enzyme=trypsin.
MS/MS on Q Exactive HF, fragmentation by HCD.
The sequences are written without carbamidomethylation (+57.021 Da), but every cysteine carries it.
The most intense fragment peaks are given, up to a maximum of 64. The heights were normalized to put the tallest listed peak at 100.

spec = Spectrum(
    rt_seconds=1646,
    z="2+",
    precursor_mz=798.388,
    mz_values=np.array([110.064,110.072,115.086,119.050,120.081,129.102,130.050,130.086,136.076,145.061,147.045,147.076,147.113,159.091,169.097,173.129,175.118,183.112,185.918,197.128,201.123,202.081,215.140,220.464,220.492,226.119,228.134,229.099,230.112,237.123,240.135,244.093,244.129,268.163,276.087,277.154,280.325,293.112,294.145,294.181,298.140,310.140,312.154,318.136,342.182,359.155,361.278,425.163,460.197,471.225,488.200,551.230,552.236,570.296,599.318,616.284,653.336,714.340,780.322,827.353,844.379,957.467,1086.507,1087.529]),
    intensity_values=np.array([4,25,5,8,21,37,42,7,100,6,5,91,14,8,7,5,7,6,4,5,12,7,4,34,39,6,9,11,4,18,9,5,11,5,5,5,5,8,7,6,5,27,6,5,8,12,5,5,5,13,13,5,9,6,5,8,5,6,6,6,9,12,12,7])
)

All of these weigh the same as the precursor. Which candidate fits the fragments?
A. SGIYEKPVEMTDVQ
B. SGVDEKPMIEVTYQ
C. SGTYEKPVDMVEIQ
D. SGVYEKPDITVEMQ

The peptide is SGVDEKPMIEVTYQ (B).

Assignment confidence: 99%
Peak annotations:
136.076 → Imm-Y
147.076 → y1+
130.050 → y1-NH3+
310.140 → y2+
471.225 → internal-PMIE
488.200 → b5+
359.155 → b4+
1086.507 → b10+
957.467 → b9+
201.123 → internal-VT
229.099 → internal-PM
244.129 → b3+
844.379 → b8+
342.182 → internal-PMI
293.112 → y2-NH3+
616.284 → b6+
570.296 → internal-PMIEV
183.112 → internal-VT-H2O
226.119 → b3-H2O+
145.061 → b2+
827.353 → b8-NH3+
173.129 → internal-VT-CO